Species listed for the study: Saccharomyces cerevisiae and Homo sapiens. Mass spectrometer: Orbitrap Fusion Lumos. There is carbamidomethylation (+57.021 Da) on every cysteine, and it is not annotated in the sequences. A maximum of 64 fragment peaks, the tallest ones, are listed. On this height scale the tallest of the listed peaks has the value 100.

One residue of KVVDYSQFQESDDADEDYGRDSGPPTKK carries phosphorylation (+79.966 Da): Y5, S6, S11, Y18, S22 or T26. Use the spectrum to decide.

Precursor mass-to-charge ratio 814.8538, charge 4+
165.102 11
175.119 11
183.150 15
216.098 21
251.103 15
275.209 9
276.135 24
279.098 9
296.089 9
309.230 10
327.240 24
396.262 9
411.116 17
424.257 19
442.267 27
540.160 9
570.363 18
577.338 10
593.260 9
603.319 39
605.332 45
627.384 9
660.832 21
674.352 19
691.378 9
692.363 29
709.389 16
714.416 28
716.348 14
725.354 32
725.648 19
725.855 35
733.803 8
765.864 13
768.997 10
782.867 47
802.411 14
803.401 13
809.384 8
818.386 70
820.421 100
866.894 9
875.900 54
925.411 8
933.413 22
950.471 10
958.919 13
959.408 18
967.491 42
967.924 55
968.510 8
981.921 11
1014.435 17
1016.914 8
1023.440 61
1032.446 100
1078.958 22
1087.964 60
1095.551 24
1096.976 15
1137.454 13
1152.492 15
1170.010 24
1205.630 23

Ion(s) b6 at 692.363, b7 at 820.421 and b8 at 967.491: match for S11, no match for S6. The ion evidence from b5 at 605.332, b7 at 820.421 and b8 at 967.491 matches a modified S11 and not a modification on Y5. A modification at S11 accounts for y14++ at 782.867, y15++ at 818.386 and y16++ at 875.900, whereas one at Y18 does not. Answer: S11 (KVVDYSQFQES(+79.97)DDADEDYGRDSGPPTKK).

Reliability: 99%
Fragment matches:
275.21  y2
570.36  y5
627.38  y6
714.42  y7
1205.63  y11
603.32  y11++
660.83  y12++
725.35  y13++
782.87  y14++
818.39  y15++
875.90  y16++
933.41  y17++
1016.91  y18++
327.24  b3
442.27  b4
605.33  b5
692.36  b6
820.42  b7
967.49  b8
1095.55  b9
968.51  y9-NH3
716.35  y13-H2O++
809.38  y15-H2O++
866.89  y16-H2O++
967.92  y18-H3PO4++
1032.45  y19-H3PO4++
1170.01  y21-H3PO4++
309.23  b3-H2O
424.26  b4-H2O
674.35  b6-H2O
802.41  b7-H2O
803.40  b7-NH3
950.47  b8-NH3
577.34  a5
216.10  int(SQ)
251.10  int(YS)
276.14  int(QF)
279.10  int(DY)
725.86  y13++ isotope